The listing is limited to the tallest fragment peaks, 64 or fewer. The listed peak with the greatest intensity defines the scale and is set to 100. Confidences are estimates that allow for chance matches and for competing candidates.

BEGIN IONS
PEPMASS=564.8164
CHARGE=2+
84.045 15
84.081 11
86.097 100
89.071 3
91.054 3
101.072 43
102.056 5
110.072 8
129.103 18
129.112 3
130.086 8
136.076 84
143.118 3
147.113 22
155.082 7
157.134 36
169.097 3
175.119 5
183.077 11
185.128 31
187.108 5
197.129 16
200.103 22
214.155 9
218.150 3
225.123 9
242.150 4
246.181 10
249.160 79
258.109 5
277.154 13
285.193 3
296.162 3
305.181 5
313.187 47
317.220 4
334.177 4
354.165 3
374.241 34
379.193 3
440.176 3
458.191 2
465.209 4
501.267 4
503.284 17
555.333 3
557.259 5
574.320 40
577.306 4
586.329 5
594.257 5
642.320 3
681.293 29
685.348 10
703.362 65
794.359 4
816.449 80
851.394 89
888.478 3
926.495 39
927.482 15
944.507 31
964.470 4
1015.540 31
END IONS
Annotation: y1 +K = 147.113 | y2 +V = 246.181 | y3 +A = 317.220 | y4 +G = 374.241 | y5 +E = 503.284 | y6 +A = 574.320 | y7 +E = 703.362 | y8 +L = 816.449 | y9 +Q = 944.507 | y10 +A = 1015.540 | b2 +IA = 185.128 | b3 +Q = 313.187 | y1-H2O = 129.103 | y1-NH3 = 130.086 | y7-H2O = 685.348 | y9-H2O = 926.495 | y9-NH3 = 927.482 | b3-NH3 = 296.162 | a2 = 157.134 | a3 = 285.193 | internal AQ = 200.103 | internal QL-CO = 214.155 | internal QL = 242.150 | internal AEG = 258.109 | Imm-E-H2O = 84.045 | Imm-K-NH3 = 84.081 | Imm-L/I = 86.097 | Imm-Q = 101.072 | Imm-E = 102.056
Proposed sequence: IAQLEAEGAVK (prob. 99%)
Calculated monoisotopic mass: 1127.6186 Da
Mass error: -0.3 ppm
Explained intensity: 64%
Backbone bonds with an ion: 10 of 10
Protein: Cytochrome c oxidase subunit 6B-like protein new16 (BJF96_g6872, A0A2J8CQH6)
Protein positions: 96-106
Protein's organism: Verticillium dahliae
Precursor neutral mass: 1127.618 Da
Stretches of unproven order: none

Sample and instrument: Species: Verticillium dahliae JR2. Recorded for this sample: strain: JR2; material: mycelium; medium: potato dextrose medium; time: 72 h growth; extract: GFP-Trap affinity pull-down. Cleavage enzyme: trypsin. MS used: Q Exactive HF. The peak lists were processed by MaxQuant, which moves fragments of known charge to their 1+ m/z.